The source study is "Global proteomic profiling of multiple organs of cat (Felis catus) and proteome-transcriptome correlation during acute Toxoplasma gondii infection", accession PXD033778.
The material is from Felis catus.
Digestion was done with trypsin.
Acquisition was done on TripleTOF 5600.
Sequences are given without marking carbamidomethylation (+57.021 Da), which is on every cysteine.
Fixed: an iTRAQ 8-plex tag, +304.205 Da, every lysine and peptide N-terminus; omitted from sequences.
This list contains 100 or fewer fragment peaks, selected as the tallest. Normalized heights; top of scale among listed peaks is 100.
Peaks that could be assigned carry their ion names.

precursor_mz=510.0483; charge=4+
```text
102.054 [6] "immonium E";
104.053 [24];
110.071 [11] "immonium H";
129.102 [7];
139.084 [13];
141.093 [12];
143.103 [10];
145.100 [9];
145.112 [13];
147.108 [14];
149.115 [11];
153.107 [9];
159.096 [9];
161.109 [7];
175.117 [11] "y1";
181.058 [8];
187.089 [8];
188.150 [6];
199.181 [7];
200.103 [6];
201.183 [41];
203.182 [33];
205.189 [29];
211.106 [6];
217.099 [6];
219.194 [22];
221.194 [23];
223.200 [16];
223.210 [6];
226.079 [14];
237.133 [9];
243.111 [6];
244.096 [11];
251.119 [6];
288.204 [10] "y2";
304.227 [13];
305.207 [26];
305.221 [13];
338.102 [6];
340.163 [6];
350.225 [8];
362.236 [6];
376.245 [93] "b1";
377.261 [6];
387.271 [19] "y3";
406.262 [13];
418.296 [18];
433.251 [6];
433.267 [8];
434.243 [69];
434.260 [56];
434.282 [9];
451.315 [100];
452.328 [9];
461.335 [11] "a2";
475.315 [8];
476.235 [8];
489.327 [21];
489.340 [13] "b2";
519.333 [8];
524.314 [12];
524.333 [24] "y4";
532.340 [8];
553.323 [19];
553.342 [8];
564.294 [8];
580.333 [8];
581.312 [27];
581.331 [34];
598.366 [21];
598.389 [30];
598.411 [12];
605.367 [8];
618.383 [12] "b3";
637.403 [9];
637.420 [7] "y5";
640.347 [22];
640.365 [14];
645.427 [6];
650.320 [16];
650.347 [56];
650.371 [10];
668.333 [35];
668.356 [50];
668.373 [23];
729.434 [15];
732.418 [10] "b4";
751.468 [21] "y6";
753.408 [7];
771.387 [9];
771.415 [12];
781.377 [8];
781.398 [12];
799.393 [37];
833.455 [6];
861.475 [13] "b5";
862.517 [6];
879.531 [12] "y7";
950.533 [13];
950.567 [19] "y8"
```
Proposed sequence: AIENELLAQNIHVIR (confidence 99%)
Chemical formula: C83[13C]7H153N26[15N]O26
Bond coverage: 13 of 14
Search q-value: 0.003
Protein match: Glutathione synthetase (GSS, A0ABI8A7W8)
Location: 222-236
Neutral mass: 2036.164 Da
Stretches of unproven order: none